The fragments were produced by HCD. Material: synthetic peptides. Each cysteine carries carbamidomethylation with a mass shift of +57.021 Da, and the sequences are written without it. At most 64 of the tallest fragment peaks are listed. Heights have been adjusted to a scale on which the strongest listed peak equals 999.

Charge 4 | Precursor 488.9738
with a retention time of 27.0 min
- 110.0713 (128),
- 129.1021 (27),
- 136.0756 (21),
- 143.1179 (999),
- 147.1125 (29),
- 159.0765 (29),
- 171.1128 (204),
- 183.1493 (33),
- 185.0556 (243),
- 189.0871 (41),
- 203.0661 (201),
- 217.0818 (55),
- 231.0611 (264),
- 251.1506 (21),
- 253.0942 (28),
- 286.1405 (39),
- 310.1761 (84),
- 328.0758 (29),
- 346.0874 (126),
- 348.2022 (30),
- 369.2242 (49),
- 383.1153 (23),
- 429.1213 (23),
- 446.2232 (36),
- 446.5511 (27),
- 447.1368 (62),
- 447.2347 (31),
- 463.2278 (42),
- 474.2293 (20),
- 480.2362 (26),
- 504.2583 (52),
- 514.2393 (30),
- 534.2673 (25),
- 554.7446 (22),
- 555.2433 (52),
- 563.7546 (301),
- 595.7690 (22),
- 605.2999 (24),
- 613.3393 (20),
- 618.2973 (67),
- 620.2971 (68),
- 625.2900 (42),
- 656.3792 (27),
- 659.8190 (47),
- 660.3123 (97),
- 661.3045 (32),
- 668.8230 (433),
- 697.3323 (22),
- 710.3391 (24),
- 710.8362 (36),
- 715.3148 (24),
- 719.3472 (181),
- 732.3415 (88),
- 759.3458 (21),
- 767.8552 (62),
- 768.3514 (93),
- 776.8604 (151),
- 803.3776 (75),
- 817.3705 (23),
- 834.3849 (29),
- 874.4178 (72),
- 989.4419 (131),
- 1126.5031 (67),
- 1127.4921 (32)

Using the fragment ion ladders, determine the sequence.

Taking the precursor at m/z 488.9738 with its charge of 4+, we get a neutral mass of 1951.866 Da.

From a start of water plus a proton (19.018), the y ions read from the C-terminal end:
y1 147.1125: +128.0947 = K
y2 310.1761: +163.0636 = Y
y3 447.2347: +137.0586 = H
y4 504.2583: +57.0236 = G
y5 618.2973: +114.0390 = N
y6 732.3415: +114.0442 = N
y7 803.3776: +71.0361 = A
y8 874.4178: +71.0402 = A
y9 989.4419: +115.0241 = D
y10 1126.5031: +137.0612 = H
From: last y ion; to: whole peptide (MH+); difference: 826.37 = an open gap

Take a proton (1.007) as the start and read the b series from the N-terminus:
b2 171.1128: +170.1055 = a gap, perhaps A + V, or G + L/I
b3 286.1405: +115.0277 = D

Between the cleavages of b 286.1405 and y 1126.5031, by the precursor mass: 541.24 = an open gap

Partial sequence: (170.1055 Da)D(541.24 Da)HDAANNGHYK.

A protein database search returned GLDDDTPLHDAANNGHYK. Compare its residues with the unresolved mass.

170.1055 = GL (calculated 170.106)
541.24 = DDTPL (calculated 541.238)
Total: 1951.866 Da calculated, 1951.866 Da from the precursor.

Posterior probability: 99%
Ions assigned: 110.0713: imm(H); 129.1021: y1-H2O; 136.0756: imm(Y); 143.1179: a2; 147.1125: y1; 171.1128: b2; 189.0871: int. DT-CO; 203.0661: int. DD-CO; 217.0818: int. DT; 231.0611: int. DD; 251.1506: int. LH; 253.0942: int. HD; 286.1405: b3; 310.1761: y2; 346.0874: int. DDD; 348.2022: int. PLH; 447.1368: int. DDDT; 447.2347: y3; 463.2278: int. PLHD; 504.2583: y4; 534.2673: int. PLHDA; 554.7446: y10-H2O(2+); 555.2433: y10-NH3(2+); 563.7546: y10(2+); 605.2999: int. PLHDAA; 618.2973: y5; 620.2971: y11(2+); 659.8190: y12-H2O(2+); 660.3123: y12-NH3(2+); 668.8230: y12(2+); 710.3391: y13-H2O(2+); 710.8362: y13-NH3(2+); 715.3148: y6-NH3; 719.3472: y13(2+); 732.3415: y6; 767.8552: y14-H2O(2+); 768.3514: y14-NH3(2+); 776.8604: y14(2+); 803.3776: y7; 874.4178: y8; 989.4419: y9; 1126.5031: y10